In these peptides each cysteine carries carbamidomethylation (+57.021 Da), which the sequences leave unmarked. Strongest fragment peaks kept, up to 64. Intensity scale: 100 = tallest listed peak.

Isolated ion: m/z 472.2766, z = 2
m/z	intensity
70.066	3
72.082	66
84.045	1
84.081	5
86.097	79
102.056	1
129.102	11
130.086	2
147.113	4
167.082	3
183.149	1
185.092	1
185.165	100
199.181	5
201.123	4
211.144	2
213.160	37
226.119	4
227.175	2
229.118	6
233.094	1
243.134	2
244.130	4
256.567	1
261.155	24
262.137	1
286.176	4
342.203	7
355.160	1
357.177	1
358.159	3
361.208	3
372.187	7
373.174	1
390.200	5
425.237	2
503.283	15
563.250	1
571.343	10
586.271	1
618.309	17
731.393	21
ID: VLLDLENK [99%]
PTMs: none
Formula: C42H74N10O14
Share of listed intensity explained: 91%
Backbone bonds with an ion: 6 of 7
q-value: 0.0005
Ion assignments:
mz,ion
72.08,immonium V
84.05,immonium E-H2O
84.08,immonium K-NH3
86.10,immonium L/I
102.06,immonium E
129.10,y1-H2O
130.09,y1-NH3
147.11,y1
185.17,a2
199.18,int(LL-CO)
201.12,int(LD-CO)
213.16,b2
227.18,int(LL)
229.12,int(LD)
243.13,int(LE)
244.13,y2-NH3
261.16,y2
342.20,int(LLD)
357.18,int(LEN)
358.16,int(DLE)
372.19,y3-H2O
373.17,y3-NH3
390.20,y3
503.28,y4
618.31,y5
731.39,y6

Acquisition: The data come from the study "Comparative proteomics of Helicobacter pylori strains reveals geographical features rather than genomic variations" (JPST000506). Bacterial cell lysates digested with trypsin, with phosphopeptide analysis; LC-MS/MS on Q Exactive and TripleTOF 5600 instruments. Sample details: organism: Helicobacter pylori. Proteolytic enzyme: trypsin.